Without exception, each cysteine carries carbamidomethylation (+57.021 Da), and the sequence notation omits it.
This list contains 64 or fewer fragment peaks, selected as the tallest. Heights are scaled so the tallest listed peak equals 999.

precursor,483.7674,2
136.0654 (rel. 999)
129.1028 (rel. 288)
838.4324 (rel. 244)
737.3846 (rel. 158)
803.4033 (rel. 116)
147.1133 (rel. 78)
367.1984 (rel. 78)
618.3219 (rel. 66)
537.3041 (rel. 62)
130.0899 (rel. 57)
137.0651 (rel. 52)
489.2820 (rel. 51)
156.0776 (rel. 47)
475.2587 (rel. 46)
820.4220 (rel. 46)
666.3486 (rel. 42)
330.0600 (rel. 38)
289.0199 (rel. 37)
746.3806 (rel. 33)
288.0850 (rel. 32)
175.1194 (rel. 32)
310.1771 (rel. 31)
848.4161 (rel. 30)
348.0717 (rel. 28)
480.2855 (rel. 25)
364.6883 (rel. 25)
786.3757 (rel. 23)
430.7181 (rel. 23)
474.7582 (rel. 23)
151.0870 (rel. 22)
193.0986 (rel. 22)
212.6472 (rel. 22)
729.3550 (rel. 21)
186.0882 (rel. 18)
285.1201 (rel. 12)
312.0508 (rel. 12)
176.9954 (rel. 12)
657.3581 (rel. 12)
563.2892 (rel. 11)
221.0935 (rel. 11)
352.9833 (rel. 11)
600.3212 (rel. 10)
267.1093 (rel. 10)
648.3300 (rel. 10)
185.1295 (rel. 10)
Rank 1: KTAEGLGYK (prob. 0.99)
PTMs: none
Elemental formula: C43H71N11O14
Theoretical neutral mass: 965.5182 Da
Precursor mass error: +2.1 ppm
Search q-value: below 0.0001
Protein match: RbsB-2, ribose ABC transporter, periplasmic D-ribose-binding protein (rbsB-2, Q578Y0)
Protein positions: 50-58
Order taken from the database: none
Fragment ions:
136.0654 (rel. 999) unknown
129.1028 (rel. 288) y1-H2O
838.4324 (rel. 244) y8
737.3846 (rel. 158) y7
803.4033 (rel. 116) b8-NH3
147.1133 (rel. 78) y1
367.1984 (rel. 78) y3
618.3219 (rel. 66) unknown
537.3041 (rel. 62) y5
130.0899 (rel. 57) unknown
137.0651 (rel. 52) unknown
489.2820 (rel. 51) unknown
156.0776 (rel. 47) unknown
475.2587 (rel. 46) prec-NH3²⁺
820.4220 (rel. 46) b8
666.3486 (rel. 42) y6
330.0600 (rel. 38) unknown
289.0199 (rel. 37) unknown
746.3806 (rel. 33) unknown
288.0850 (rel. 32) unknown
175.1194 (rel. 32) unknown
310.1771 (rel. 31) y2
848.4161 (rel. 30) unknown
348.0717 (rel. 28) unknown
480.2855 (rel. 25) y4
364.6883 (rel. 25) unknown
786.3757 (rel. 23) unknown
430.7181 (rel. 23) unknown
474.7582 (rel. 23) prec-H2O²⁺
151.0870 (rel. 22) unknown
193.0986 (rel. 22) unknown
212.6472 (rel. 22) unknown
729.3550 (rel. 21) unknown
186.0882 (rel. 18) unknown
285.1201 (rel. 12) unknown
312.0508 (rel. 12) unknown
176.9954 (rel. 12) unknown
657.3581 (rel. 12) b7
563.2892 (rel. 11) unknown
221.0935 (rel. 11) unknown
352.9833 (rel. 11) unknown
600.3212 (rel. 10) unknown
267.1093 (rel. 10) unknown
648.3300 (rel. 10) unknown
185.1295 (rel. 10) unknown

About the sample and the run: The sample under study is from Brucella abortus. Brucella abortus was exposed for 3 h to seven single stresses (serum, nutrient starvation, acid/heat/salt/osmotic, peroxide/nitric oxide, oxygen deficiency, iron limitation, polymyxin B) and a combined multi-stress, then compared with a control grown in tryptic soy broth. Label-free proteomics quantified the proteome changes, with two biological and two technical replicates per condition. Conditions of this sample: strain: 104-M; material: cells. Peptides were produced with trypsin as the protease. Acquisition instrument: Q Exactive.